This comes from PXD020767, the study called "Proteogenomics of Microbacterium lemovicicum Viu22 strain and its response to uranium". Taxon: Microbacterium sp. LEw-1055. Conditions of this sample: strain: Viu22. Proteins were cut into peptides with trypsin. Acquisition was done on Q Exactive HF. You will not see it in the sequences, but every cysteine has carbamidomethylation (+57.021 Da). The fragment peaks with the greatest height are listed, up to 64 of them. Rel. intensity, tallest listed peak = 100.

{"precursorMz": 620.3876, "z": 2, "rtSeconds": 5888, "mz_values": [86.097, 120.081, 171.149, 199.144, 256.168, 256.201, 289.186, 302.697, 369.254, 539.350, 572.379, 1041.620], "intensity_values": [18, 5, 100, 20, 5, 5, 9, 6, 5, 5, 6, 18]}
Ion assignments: y3 +AAK (289.186), y6 +ALV (572.379), y11 (1041.620), b2 +VV (199.144), b3 +G (256.168), a2 (171.149), imm L/I (86.097)
Plausible peptides: {"VVGDLALALVAAK": "90%"}
Mods: none
Chemical formula: C57H102N14O16
Calculated mass: 1238.7598 Da
Mass error: +0.7 ppm
Explained intensity: 87%
Order not shown by the fragments: D4-L7, A8-V10, A11-K13